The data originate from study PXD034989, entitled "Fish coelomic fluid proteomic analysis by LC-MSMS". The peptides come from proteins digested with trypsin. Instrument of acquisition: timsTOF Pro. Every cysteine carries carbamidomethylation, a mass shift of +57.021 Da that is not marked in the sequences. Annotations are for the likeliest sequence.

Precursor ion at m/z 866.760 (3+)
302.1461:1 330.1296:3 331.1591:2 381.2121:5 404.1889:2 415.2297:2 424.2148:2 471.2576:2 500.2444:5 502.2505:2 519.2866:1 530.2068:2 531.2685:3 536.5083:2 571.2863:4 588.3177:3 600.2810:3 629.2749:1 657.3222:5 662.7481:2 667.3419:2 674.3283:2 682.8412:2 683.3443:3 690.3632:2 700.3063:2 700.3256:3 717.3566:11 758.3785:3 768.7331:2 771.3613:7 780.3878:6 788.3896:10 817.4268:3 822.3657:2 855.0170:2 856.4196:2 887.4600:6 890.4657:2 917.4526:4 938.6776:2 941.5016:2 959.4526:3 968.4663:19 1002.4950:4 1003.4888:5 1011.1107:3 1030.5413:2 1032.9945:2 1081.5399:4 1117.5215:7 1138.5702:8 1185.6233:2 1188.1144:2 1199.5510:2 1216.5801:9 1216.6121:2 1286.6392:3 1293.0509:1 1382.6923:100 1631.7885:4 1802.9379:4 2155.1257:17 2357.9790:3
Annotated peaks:
y13 1382.69
y9 968.47
b7 717.36
b8 788.39
b12 1216.58
y11 1138.57
b11 1117.52
b8-NH3 771.36
b9 887.46
y7 780.39
b5-NH3 500.24
y3 381.21
y10 1081.54
b6-NH3 571.29
b10 1002.50
y13-NH3++ 683.34
b7-NH3 700.33
b6 588.32
int. VDD 330.13
int. PFGI 415.23
b12-NH3 1199.55
y13-H2O++ 682.84
y16++ 856.42
y20-NH3++ 1032.99
Peptide: AFLNAAEAVDDVPFGITSNDAVFSK 99%
PTMs: none | Intensity explained: 68% | Backbone bonds with an ion: 12 of 24 | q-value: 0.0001 | Order not shown by the fragments: A1-A6, P13-F14, T17-S18, N19-V22, F23-K25